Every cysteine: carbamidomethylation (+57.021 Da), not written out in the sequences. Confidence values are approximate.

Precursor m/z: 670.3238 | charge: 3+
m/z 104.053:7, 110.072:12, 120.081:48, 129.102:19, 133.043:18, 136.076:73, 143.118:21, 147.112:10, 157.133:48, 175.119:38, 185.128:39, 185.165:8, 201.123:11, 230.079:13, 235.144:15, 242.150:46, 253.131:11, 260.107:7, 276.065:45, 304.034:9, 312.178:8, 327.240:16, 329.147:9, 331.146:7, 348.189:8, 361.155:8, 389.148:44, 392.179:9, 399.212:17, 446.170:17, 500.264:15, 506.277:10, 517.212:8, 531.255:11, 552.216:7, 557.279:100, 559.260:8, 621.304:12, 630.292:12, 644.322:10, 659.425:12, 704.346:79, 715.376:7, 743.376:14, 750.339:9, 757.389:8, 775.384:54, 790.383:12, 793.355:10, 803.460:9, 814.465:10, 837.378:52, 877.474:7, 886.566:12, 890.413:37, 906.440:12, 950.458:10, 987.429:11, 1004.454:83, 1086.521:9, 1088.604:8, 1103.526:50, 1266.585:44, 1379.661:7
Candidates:
  LAGLCDIYVNDAFGTSHR (prob. 0.99)
Molecular formula: C87H133N25O28S
Bond coverage: 13 of 17
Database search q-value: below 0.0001
Protein match: Phosphoglycerate kinase (pgk, A0AAI8MM31)
Observed mass: 2007.950 Da
Residues the ladder does not order: L1-A2, L4-D6, G14-T15
Ion assignments: 175.119 [y(1) +R], 312.178 [y(2) +H], 399.212 [y(3) +S], 557.279 [y(5) +GT], 704.346 [y(6) +F], 775.384 [y(7) +A], 890.413 [y(8) +D], 1004.454 [y(9) +N], 1103.526 [y(10) +V], 1266.585 [y(11) +Y], 1379.661 [y(12) +I], 185.128 [b(2) +LA], 242.150 [b(3) +G], 630.292 [b(6) +LCD], 743.376 [b(7) +I], 906.440 [b(8) +Y], 987.429 [y(9)-NH3], 157.133 [a(2)], 715.376 [a(7)], 230.079 [internal-ND], 276.065 [internal-CD], 329.147 [internal-VND], 331.146 [internal-GLC], 389.148 [internal-LCD], 392.179 [internal-DIY], 446.170 [internal-GLCD], 552.216 [internal-CDIY], 110.072 [imm. H], 120.081 [imm. F], 133.043 [imm. C(cam)], 136.076 [imm. Y]

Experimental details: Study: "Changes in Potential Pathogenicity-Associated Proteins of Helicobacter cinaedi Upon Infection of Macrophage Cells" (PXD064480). Sample origin: Helicobacter cinaedi CCUG 18818 = ATCC BAA-847. Sample conditions: strain: ATCC BAA-847. The proteins had been digested by trypsin. The instrument used was Q Exactive HF.